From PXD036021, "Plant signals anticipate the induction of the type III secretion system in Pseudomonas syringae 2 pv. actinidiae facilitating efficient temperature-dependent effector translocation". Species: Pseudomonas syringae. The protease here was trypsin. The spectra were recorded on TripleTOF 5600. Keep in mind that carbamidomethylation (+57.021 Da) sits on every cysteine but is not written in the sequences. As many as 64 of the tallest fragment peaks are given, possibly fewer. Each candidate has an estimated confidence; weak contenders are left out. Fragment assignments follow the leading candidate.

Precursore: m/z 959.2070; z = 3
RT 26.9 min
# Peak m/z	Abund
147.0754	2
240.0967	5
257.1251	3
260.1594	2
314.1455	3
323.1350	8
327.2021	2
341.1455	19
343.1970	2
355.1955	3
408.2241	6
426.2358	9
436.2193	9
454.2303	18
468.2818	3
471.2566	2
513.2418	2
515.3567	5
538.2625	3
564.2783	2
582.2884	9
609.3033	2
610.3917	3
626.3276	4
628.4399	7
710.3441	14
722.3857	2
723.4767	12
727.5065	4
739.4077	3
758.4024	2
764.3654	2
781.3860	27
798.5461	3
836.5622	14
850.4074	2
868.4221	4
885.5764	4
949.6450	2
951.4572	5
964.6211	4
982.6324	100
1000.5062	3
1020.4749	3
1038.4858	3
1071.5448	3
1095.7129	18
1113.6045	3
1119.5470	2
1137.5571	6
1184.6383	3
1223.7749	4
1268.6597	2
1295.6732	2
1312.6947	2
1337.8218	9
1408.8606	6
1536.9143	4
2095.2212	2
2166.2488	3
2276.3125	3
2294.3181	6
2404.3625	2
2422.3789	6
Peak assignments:
ion	m/z
y1	147.0754
y2	260.1594
y20	2095.2212
y21	2166.2488
y22	2294.3181
y23	2422.3789
b2	240.0967
b3	341.1455
b4	454.2303
b5	582.2884
b6	710.3441
b7	781.3860
b8	868.4221
y22-18	2276.3125
y23-18	2404.3625
b3-18	323.1350
b4-18	436.2193
b5-18	564.2783
b7-17	764.3654
b8-18	850.4074
b9-18	951.4572
b10-18	1038.4858
a4	426.2358
int QAN	314.1455
int QTL	343.1970
int PSAV	355.1955
int PSAVL	468.2818
int QTLQ	471.2566
Proposed sequence: (pyro)-QQTLQQASTSILAQANQLPSAVLKLLQ
Match confidence: highly likely
Runners-up: n/a
Elemental formula: C126H215N35O41; Calculated mass: 2874.5815 Da; Precursor error: +6.2 ppm; Explained intensity: 41%; Order not fixed by the main ion series: Q1-Q2, T9-L25